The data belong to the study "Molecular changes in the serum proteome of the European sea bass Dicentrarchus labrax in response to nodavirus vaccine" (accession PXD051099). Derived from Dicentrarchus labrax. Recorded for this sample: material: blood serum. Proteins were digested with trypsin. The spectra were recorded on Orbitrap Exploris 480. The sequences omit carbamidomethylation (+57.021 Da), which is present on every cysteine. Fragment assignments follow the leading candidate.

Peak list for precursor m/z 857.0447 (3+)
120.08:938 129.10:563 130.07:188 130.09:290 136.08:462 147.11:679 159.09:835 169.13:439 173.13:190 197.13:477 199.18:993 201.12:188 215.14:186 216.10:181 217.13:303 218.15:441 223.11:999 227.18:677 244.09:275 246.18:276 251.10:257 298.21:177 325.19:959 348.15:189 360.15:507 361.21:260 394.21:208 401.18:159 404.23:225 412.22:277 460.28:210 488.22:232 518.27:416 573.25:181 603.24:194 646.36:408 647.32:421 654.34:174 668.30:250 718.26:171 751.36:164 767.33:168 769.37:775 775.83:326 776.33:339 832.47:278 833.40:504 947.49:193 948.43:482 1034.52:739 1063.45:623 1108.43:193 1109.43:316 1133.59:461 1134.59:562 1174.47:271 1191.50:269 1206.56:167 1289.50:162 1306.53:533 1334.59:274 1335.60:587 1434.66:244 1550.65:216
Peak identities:
147.11 → y1
218.15 → y2
404.23 → y3
518.27 → y4
647.32 → y5
833.40 → y6
948.43 → y7
1063.45 → y8
1191.50 → y9
1306.53 → y10
1550.65 → y12
775.83 → y12++
251.10 → b2
348.15 → b3
129.10 → y1-H2O
130.09 → y1-NH3
201.12 → y2-NH3
1174.47 → y9-NH3
1289.50 → y10-NH3
767.33 → y12-NH3++
223.11 → a2
169.13 → int. PV-CO
197.13 → int. PV
216.10 → int. QS
244.09 → int. DQ
325.19 → int. PVQ
360.15 → int. DPF
412.22 → int. PVQS
488.22 → int. PFDQ
603.24 → int. PFDQD
120.08 → imm(F)
136.08 → imm(Y)
159.09 → imm(W)
776.33 → y12++ M+1
Assignment: SYPVQSIEDPFDQDDWENWAK (prob. 99%)
Mass error: +1.6 ppm
Matched intensity: 59%
Bond coverage: 13 of 20
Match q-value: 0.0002
Stretches of unproven order: S1-Y2, V4-D9, P10-F11